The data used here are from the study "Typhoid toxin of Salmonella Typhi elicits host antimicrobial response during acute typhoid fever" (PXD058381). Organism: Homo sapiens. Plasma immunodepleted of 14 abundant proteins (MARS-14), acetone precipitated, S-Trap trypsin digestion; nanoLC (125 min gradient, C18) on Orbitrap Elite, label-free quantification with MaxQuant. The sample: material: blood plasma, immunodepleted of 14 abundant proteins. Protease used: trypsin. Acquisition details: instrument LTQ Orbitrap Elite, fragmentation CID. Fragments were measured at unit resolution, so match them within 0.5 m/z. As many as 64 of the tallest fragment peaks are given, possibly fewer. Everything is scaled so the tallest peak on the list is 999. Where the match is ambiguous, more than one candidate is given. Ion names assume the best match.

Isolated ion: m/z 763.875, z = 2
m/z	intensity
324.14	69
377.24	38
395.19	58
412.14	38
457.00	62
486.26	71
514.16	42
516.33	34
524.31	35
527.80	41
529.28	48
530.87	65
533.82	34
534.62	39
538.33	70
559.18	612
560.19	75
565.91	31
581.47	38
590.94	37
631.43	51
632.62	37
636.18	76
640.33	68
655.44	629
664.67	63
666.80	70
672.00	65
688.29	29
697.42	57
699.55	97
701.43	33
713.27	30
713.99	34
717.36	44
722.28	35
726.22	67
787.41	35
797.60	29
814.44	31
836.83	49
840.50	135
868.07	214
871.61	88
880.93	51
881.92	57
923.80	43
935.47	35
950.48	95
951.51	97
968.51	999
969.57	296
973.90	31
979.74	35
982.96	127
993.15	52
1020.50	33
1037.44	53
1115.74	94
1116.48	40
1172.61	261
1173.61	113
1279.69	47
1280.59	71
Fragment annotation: 377.24 = y3 +ETK | 717.36 = y6 +LNI | 814.44 = y7 +P | 871.61 = y8 +G | 968.51 = y9 +P | 1115.74 = y10 +F | 1172.61 = y11 +G | 655.44 = y12++ +H | 412.14 = b4 | 559.18 = b5 +F | 713.27 = b7 +PG | 1037.44 = b10 +PLN | 1279.69 = b12 +IE | 950.48 = y9-H2O | 951.51 = y9-NH3 | 1020.50 = b10-NH3 | 560.19 = b5 isotope | 969.57 = y9 isotope | 1173.61 = y11 isotope
Likeliest peptide: C[Carbamidomethyl]GHGFPGPLNIETK, probability 99%
Calculated monoisotopic mass: 1525.7347 Da | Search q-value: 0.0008 | From protein: Complement C1s subcomponent (C1S, P09871) | Protein's organism: Homo sapiens | Cleavage: one end was not made by the enzyme